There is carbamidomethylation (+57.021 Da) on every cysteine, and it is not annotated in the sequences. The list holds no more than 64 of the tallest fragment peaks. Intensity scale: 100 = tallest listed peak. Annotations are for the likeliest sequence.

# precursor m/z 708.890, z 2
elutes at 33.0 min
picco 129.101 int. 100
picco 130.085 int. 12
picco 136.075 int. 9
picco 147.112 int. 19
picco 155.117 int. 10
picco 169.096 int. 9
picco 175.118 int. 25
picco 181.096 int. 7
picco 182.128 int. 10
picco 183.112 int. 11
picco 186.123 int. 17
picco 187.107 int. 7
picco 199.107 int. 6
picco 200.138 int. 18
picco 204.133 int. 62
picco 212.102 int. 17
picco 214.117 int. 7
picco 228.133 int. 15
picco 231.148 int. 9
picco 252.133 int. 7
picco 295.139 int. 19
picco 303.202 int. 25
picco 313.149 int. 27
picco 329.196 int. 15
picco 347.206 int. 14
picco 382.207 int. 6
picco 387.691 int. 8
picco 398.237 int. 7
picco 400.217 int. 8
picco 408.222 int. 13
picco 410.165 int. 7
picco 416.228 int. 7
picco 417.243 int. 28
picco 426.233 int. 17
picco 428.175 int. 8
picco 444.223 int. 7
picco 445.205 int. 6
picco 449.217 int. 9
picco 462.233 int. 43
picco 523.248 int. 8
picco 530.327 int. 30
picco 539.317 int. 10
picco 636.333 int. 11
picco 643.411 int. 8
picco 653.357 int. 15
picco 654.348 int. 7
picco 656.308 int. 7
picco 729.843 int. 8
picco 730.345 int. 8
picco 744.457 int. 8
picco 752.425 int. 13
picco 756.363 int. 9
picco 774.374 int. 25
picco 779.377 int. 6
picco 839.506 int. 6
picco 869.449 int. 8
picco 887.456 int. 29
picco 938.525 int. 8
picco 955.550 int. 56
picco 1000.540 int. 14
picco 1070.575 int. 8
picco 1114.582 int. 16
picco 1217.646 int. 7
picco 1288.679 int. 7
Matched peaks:
147.112,y1
204.133,y2
303.202,y3
417.243,y4
530.327,y5
643.411,y6
744.457,y7
955.550,y9
1070.575,y10
1217.646,y11
1288.679,y12
200.138,b2
347.206,b3
462.233,b4
774.374,b7
387.691,b7++
887.456,b8
1000.540,b9
1114.582,b10
129.101,y1-H2O
130.085,y1-NH3
186.123,y2-H2O
187.107,y2-NH3
400.217,y4-NH3
938.525,y9-NH3
636.333,y12-NH3++
182.128,b2-H2O
183.112,b2-NH3
329.196,b3-H2O
444.223,b4-H2O
445.205,b4-NH3
756.363,b7-H2O
869.449,b8-H2O
212.102,internal PN
214.117,internal NV
228.133,internal LN
295.139,internal PNT-H2O
313.149,internal PNT
426.233,internal PNTI
428.175,internal DPNT
539.317,internal PNTIL
653.357,internal PNTILN
Hits:
- KAFDPNTILNVGK (99%)
PTMs: none; Formula: C64H105N17O19; Intensity explained: 80%; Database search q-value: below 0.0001; Protein match: D-lactate dehydrogenase (Cytochrome) (Fjoh_4811, A5FAF2); Precursor neutral mass: 1415.765 Da; Order not shown by the fragments: P5-N6

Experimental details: The sample originates from Flavobacterium johnsoniae UW101. Conditions of this sample: strain: UW101; material: soluble fraction; extract: SDS-PAGE gel bands, trypsin digest. Protein cleavage by trypsin. Mass spectrometer used: Orbitrap Fusion Lumos.